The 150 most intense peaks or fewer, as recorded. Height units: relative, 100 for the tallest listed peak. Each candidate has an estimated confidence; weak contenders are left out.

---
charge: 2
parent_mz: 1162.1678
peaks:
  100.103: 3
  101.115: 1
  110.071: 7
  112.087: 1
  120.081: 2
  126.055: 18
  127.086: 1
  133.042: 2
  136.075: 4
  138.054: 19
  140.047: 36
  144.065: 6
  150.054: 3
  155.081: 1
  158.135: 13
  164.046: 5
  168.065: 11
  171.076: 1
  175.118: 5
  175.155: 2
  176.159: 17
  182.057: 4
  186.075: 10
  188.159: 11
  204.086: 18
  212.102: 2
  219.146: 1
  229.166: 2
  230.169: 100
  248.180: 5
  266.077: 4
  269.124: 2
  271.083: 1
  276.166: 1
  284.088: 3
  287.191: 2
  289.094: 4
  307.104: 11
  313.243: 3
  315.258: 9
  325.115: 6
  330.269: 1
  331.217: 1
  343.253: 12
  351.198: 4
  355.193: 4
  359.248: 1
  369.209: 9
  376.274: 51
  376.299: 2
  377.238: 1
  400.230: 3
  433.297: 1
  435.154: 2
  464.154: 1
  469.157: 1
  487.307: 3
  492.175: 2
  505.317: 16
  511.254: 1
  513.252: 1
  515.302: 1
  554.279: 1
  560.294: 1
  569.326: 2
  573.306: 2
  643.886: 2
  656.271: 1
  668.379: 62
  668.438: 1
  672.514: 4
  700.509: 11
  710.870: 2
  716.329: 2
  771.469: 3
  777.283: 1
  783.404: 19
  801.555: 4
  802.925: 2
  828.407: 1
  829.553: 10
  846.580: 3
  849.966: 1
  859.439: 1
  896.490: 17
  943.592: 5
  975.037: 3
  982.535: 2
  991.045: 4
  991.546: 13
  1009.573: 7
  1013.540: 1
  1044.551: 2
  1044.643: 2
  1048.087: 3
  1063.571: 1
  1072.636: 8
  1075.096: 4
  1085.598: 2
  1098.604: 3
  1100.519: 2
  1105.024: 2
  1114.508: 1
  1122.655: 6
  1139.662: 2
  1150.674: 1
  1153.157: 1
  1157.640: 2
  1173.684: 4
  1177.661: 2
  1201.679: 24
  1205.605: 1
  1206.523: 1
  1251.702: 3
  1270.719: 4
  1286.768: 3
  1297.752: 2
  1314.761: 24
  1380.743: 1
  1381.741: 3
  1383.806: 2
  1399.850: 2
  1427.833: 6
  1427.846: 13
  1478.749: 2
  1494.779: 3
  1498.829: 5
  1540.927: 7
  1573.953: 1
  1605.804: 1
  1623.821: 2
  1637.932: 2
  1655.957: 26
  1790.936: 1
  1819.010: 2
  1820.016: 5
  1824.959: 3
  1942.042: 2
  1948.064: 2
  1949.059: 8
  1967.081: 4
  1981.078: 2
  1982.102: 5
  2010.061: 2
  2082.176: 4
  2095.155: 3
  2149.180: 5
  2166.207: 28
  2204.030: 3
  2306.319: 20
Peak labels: Y immonium = 136.075 | tag ion = 230.169 | a1 = 315.258 | b1 = 343.253 | y1-NH3 = 359.248 | y1 = 376.274 | y2-H2O = 487.307 | y2 = 505.317 | y3 = 668.379 | a2 = 672.514 | b2 = 700.509 | y4 = 783.404 | a3 = 801.555 | b3 = 829.553 | y5 = 896.490 | b4 = 943.592 | y12-NH3++ = 982.535 | y12++ = 991.045 | y6 = 1009.573 | a5 = 1044.643 | b5 = 1072.636 | y7 = 1122.655 | p-H2O++ = 1153.157 | a6 = 1173.684 | b6 = 1201.679 | y8 = 1251.702 | a7 = 1286.768 | b7 = 1314.761 | y9 = 1380.743 | a8 = 1399.850 | b8 = 1427.846 | y10 = 1494.779 | b9 = 1540.927 | y11-H2O = 1605.804 | y11 = 1623.821 | b10-H2O = 1637.932 | b10 = 1655.957 | b11 = 1819.010 | b12 = 1948.064 | y12 = 1981.078
Best hit: (+229.16)-IK(+229.16)ENEELIIDYEK(+229.16)
How sure: 99%
Theoretical neutral mass: 2322.3291 Da
Mass error: -3.5 ppm
Matched intensity: 50%
Cleavages seen: 12 of 12
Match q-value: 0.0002
From protein: Spectrin beta chain (NEMVEDRAFT_v1g165235, A7S1C0)
Protein positions: 266-278
Organism: Nematostella vectensis
Neutral mass: 2322.321 Da
Order taken from the database: none

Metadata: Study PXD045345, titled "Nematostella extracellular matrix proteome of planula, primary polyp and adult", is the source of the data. The sample originates from Nematostella vectensis. Conditions of this sample: material: decellularized mesoglea (extracellular matrix). The proteins were cleaved with trypsin. MS used: Q Exactive.